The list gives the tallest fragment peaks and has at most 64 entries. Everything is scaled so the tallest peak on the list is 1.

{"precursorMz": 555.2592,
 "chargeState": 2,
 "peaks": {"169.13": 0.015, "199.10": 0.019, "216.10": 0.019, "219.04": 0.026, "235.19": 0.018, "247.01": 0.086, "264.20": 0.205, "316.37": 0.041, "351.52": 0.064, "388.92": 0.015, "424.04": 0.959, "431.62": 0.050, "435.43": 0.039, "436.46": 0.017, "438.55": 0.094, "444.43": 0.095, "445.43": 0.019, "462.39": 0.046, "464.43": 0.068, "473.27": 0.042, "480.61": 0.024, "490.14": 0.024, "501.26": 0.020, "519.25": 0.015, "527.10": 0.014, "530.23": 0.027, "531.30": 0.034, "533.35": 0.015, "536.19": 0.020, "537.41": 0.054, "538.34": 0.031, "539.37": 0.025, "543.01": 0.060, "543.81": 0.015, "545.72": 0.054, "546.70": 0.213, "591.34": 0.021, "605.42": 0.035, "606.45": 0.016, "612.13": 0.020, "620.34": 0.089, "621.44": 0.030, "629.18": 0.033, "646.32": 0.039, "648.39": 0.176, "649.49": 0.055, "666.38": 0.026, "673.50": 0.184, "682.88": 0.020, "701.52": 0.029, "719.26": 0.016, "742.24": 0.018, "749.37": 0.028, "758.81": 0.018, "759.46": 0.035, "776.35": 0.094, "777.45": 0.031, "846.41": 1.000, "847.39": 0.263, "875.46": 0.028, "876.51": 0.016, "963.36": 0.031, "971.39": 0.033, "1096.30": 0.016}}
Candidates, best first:
  C(mmts)NPEGVIGFK	99%
Modified residues: methylthio (MMTS) blocking on C1
Molecular formula: C48H76N12O14S2
Precursor error: -0.6 ppm
Cleavages seen: 6 of 9
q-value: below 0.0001
Source protein: Chitin-binding type-2 domain-containing protein (BEMITA_LOCUS8949, A0A9P0AGF1)
Protein positions: 146-155
Neutral mass: 1108.504 Da
Order not fixed by the main ion series: C1-N2, G5-V6, G8-F9
Fragment ions: 247.01 -> b2-NH3, 264.20 -> b2, 424.04 -> y8++, 464.43 -> y4, 473.27 -> b4-NH3, 490.14 -> b4, 530.23 -> b5-NH3, 620.34 -> y6, 621.44 -> y6 isotope, 629.18 -> b6-NH3, 646.32 -> b6, 749.37 -> y7, 759.46 -> b7, 846.41 -> y8, 847.39 -> y8 isotope, 963.36 -> b9

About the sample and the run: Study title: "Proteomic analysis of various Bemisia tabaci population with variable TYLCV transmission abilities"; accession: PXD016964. The origin of the sample is Bemisia tabaci. Experimental condition: material: whole adult insects; medium: cotton seedlings. The enzyme used for digestion was trypsin. Measured on LTQ Orbitrap Velos. Low-resolution MS/MS; allow 0.5 m/z on fragment masses.